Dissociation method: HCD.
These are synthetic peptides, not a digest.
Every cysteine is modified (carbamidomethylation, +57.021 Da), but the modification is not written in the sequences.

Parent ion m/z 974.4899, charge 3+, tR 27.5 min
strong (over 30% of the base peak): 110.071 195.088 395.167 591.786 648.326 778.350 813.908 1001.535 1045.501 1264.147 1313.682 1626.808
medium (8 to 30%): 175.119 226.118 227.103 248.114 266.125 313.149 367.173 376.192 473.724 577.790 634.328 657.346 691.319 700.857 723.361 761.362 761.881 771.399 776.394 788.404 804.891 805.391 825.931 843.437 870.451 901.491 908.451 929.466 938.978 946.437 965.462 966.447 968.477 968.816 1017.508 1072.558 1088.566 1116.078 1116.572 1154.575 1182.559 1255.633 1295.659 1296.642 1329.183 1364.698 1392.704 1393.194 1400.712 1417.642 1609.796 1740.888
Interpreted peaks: 175.119 [y1], 376.192 [y3], 776.394 [y7], 1001.535 [y9], 1088.566 [y10], 1313.682 [y12], 657.346 [y12(2+)], 1400.712 [y13], 700.857 [y13(2+)], 1626.808 [y15], 813.908 [y15(2+)], 870.451 [y16(2+)], 938.978 [y17(2+)], 1072.558 [y20(2+)], 1116.078 [y21(2+)], 1264.147 [y24(2+)], 195.088 [b2], 266.125 [b3], 395.167 [b4], 691.319 [b7], 778.350 [b8], 946.437 [b10], 473.724 [b10(2+)], 1045.501 [b11], 1182.559 [b12], 591.786 [b12(2+)], 1295.659 [b13], 648.326 [b13(2+)], 1392.704 [b14], 804.891 [b16(2+)], 1296.642 [y12-NH3], 1609.796 [y15-NH3], 805.391 [y15-NH3(2+)], 1255.633 [y24-NH3(2+)], 248.114 [b3-H2O], 908.451 [b18-H2O(2+)], 367.173 [a4], 1017.508 [a11], 1154.575 [a12], 1364.698 [a14], 968.477 [p-H2O(3+)], 968.816 [p-NH3(3+)], 226.118 [int. PQ], 227.103 [int. EP], 313.149 [int. SPQ], 110.071 [Imm-H], 1116.572 [y21(2+) M+1]
Likeliest peptide: HGAEPQASPAVHLPESPQSPKGLTENSR, 99%
PTMs: none
Elemental formula: C124H197N39O43
Calculated monoisotopic mass: 2920.4427 Da
Mass error: +1.8 ppm
Explained intensity: 85%
Order taken from the database: H1-G2, P5-A7, P9-A10, P17-Q18, P20-K21, G22-E25, N26-S27